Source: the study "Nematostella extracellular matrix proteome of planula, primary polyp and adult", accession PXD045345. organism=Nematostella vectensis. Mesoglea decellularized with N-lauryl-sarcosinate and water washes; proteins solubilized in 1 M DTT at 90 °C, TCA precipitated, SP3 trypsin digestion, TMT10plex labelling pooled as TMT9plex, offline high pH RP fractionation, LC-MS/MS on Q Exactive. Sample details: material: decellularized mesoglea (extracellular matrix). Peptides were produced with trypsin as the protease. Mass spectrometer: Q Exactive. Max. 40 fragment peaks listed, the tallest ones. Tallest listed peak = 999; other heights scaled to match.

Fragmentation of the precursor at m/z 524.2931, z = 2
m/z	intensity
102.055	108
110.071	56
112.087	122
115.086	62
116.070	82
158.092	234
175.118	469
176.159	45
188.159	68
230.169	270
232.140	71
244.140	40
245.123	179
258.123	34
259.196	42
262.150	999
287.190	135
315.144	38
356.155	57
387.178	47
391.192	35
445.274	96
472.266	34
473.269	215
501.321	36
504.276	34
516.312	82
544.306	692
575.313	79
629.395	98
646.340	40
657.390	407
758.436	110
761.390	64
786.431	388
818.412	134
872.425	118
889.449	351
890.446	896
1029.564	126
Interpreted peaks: 262.150 = y_2; 544.306 = b_3; 175.118 = y_1; 657.390 = b_4; 786.431 = b_5; 230.169 = whole tag; 158.092 = y_1-NH3; 473.269 = b_2; 245.123 = y_2-NH3; 287.190 = b_1; 112.087 = R-NH3 immonium; 758.436 = a_5; 102.055 = E immonium; 629.395 = a_4; 445.274 = a_2; 516.312 = a_3; 575.313 = y_5; 761.390 = y_6; 259.196 = a_1; 244.140 = y_2-H2O; 391.192 = y_3; 504.276 = y_4; 258.123 = int(WA)
Leading candidate: [TMT6plex]-GWAIESR (99%)
Calculated monoisotopic mass: 1046.5712 Da | Bond coverage: 6 of 6 | From protein: Propionyl-CoA carboxylase alpha chain, mitochondrial (NEMVEDRAFT_v1g171935, A7SLP5) | Protein positions: 368-374 | Species: Nematostella vectensis | Stretches of unproven order: none